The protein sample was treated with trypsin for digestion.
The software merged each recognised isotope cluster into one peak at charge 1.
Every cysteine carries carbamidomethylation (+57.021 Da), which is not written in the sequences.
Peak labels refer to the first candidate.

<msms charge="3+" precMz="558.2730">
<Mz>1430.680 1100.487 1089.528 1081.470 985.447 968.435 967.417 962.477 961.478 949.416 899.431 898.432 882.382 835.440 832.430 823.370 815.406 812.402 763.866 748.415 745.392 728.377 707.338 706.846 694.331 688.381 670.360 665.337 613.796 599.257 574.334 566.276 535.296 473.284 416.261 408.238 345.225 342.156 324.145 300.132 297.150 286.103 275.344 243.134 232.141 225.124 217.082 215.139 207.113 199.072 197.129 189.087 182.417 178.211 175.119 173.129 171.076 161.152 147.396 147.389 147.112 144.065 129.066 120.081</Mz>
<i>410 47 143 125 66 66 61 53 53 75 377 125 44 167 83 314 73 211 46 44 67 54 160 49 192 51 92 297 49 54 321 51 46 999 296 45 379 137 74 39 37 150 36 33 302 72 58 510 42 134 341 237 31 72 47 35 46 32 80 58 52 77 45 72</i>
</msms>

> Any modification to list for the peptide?
Modifications to report: none.

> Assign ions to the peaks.
175.119 (y1 +R) | 232.141 (y2 +G) | 345.225 (y3 +I) | 416.261 (y4 +A) | 473.284 (y5 +G) | 574.334 (y6 +T) | 688.381 (y7 +N) | 745.392 (y8 +G) | 832.430 (y9 +S) | 961.478 (y10 +E) | 1089.528 (y11 +Q) | 613.796 (y12(2+) +H) | 1430.680 (y14 +GF) | 243.134 (b2 +EI) | 985.447 (b9) | 670.360 (y7-18) | 728.377 (y8-17) | 815.406 (y9-17) | 706.846 (y14-18(2+)) | 707.338 (y14-17(2+)) | 763.866 (y15-17(2+)) | 225.124 (b2-18) | 566.276 (b5-18) | 694.331 (b6-18) | 823.370 (b7-18) | 967.417 (b9-18) | 1081.470 (b10-18) | 215.139 (a2) | 129.066 (int(GA)) | 189.087 (int(ES-28)) | 199.072 (int(ES-18)) | 217.082 (int(ES)) | 342.156 (int(GFH)) | 120.081 (immonium F) | 962.477 (y10+i)

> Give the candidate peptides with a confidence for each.
EIGFHQESGNTGAIGR 99%